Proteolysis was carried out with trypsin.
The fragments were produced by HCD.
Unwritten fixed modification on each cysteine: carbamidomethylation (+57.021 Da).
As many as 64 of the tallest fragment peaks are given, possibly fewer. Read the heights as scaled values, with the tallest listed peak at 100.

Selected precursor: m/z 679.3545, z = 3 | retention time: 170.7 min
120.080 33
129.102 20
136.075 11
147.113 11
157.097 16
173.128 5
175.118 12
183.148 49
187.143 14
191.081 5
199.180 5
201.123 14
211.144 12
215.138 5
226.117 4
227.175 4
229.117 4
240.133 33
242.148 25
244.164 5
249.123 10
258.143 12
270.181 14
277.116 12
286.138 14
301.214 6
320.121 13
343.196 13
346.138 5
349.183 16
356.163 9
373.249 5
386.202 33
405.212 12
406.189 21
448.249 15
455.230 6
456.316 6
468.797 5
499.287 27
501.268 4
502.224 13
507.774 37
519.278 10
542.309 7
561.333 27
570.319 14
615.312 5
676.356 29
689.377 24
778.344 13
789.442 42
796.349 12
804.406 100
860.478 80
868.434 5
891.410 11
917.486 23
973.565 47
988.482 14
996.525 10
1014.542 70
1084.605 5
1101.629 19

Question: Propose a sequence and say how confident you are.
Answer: {"FDGIFESLLPIN(+0.98)GLLSGDK": "99%"}

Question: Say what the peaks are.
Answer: 147.113 (y1), 406.189 (y4), 519.278 (y5), 689.377 (y7), 804.406 (y8), 917.486 (y9), 1014.542 (y10), 507.774 (y10++), 320.121 (b3), 796.349 (b7), 129.102 (y1-H2O), 501.268 (y5-H2O), 996.525 (y10-H2O), 778.344 (b7-H2O), 891.410 (b8-H2O), 240.133 (internal-LSG-H2O), 258.143 (internal-LSG), 286.138 (internal-DGI), 120.080 (imm F)

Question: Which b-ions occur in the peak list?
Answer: b3 and b7.